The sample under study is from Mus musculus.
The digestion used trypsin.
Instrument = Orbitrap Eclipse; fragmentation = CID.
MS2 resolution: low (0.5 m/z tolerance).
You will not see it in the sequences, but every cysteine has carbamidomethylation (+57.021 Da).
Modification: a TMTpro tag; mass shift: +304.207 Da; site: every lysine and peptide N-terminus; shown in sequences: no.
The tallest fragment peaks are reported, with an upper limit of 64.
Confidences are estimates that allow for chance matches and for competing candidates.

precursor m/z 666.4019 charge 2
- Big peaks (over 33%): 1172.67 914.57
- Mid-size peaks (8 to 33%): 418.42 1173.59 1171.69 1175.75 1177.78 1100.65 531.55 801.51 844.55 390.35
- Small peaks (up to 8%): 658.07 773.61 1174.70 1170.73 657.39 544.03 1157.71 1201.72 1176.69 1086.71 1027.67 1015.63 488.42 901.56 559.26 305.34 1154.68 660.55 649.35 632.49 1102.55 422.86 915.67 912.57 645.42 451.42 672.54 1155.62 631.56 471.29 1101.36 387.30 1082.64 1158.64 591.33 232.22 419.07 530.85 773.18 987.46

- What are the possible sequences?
  ILELAGNAAR, almost certain, 99%

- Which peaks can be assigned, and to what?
  390.35: a1, 418.42: b1, 488.42: y5, 531.55: b2, 559.26: y6, 632.49: a3, 657.39: p-H2O 2+, 660.55: b3, 773.61: b4, 801.51: y8, 844.55: b5, 901.56: b6, 914.57: y9, 915.67: y9 M+1, 1015.63: b7, 1086.71: b8, 1157.71: b9, 1158.64: b9 M+1

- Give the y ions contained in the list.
  y5, y6, y8 and y9.

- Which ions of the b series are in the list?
  b1, b2, b3, b4, b5, b6, b7, b8 and b9.